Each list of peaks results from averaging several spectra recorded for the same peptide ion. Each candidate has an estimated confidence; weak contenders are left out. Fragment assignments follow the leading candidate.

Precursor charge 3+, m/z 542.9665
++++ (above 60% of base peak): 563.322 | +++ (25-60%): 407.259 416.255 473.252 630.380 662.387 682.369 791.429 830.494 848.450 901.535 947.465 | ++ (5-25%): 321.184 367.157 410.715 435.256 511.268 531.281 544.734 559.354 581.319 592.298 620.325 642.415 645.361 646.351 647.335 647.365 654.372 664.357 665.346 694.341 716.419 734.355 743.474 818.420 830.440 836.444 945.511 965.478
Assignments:
m/z 416.255: y3
m/z 563.322: y4
m/z 662.387: y5
m/z 791.429: y6
m/z 848.450: y7
m/z 945.511: y8
m/z 473.252: y8²⁺
m/z 581.319: b5
m/z 682.369: b6
m/z 836.444: b8
m/z 965.478: b9
m/z 645.361: y5-NH3
m/z 830.440: y7-H2O
m/z 321.184: b3-H2O
m/z 435.256: b4-NH3
m/z 664.357: b6-H2O
m/z 665.346: b6-NH3
m/z 818.420: b8-H2O
m/z 947.465: b9-H2O
m/z 654.372: a6
Peptide call: QPLLETPGEVFQLR
ID confidence: 99%
Chemical formula: C74H119N19O22
Share of listed intensity explained: 61%
Cleavages seen: 7 of 13
Order not fixed by the main ion series: Q1-E5, Q12-R14

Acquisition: Sample from Zea mays. Ion dissociation was performed by CID.